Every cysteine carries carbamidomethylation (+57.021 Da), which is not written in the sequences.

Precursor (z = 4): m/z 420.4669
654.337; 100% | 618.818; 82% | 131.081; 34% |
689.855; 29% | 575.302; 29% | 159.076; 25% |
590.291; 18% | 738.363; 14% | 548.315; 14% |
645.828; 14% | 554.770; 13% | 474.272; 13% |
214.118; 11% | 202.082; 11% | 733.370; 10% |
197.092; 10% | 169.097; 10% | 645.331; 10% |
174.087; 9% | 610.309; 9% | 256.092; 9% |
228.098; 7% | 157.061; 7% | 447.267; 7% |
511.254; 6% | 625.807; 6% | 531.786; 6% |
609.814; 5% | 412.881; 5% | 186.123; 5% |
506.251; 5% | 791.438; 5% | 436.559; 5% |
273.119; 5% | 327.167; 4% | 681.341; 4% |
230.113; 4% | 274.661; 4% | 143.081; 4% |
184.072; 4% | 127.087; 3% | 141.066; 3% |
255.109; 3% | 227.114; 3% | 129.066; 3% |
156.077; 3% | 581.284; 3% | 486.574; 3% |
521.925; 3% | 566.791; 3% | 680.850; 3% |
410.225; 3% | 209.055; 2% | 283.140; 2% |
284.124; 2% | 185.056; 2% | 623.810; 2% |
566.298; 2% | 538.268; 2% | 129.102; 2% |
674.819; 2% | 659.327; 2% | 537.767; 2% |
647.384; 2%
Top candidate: VNSAASSDRGSVTGRSK
Confidence: 99%
Competing matches: -
Chemical formula: C65H115N25O27
Monoisotopic mass: 1677.8394 Da
Matched intensity: 78%
Bond coverage: 11 of 16
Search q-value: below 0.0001
Source protein: Lysosomal-trafficking regulator (LOC113497450, A0A7E5VWT8)
Precursor neutral mass: 1677.838 Da
Annotated peaks: y1-H2O = 129.10 | internal-SA-CO = 131.08 | internal-SA-H2O = 141.07 | internal-AA = 143.08 | internal-SA = 159.08 | internal-NS-CO = 174.09 | internal-NS-H2O = 184.07 | a2 = 186.12 | b2-NH3 = 197.09 | internal-NS = 202.08 | b2 = 214.12 | internal-SAA = 230.11 | internal-NSA-H2O = 255.11 | internal-NSA = 273.12 | y5²⁺ = 274.66 | b3-H2O = 283.14 | b3-NH3 = 284.12 | y12³⁺ = 412.88 | y13³⁺ = 436.56 | y4 = 447.27 | y9²⁺ = 474.27 | y10²⁺ = 531.79 | y5 = 548.32 | y11-H2O²⁺ = 566.30 | y11-NH3²⁺ = 566.79 | y11²⁺ = 575.30 | y12-H2O²⁺ = 609.81 | y12-NH3²⁺ = 610.31 | y12²⁺ = 618.82 | y13-H2O²⁺ = 645.33 | y13-NH3²⁺ = 645.83 | y6 = 647.38 | y13²⁺ = 654.34 | y14-H2O²⁺ = 680.85 | y14-NH3²⁺ = 681.34 | y14²⁺ = 689.86 | y15²⁺ = 733.37 | y8 = 791.44

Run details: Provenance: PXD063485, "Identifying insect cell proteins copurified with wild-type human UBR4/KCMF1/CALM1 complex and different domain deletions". Sample origin: Trichoplusia ni. Experimental condition: strain: High Five cells; material: purified recombinant human UBR4/KCMF1/CALM1 complex with copurified insect proteins; extract: HisTrap affinity and size-exclusion purification. Digestion was done with trypsin. Tandem mass spectra were obtained on Orbitrap Exploris 480 by means of HCD fragmentation.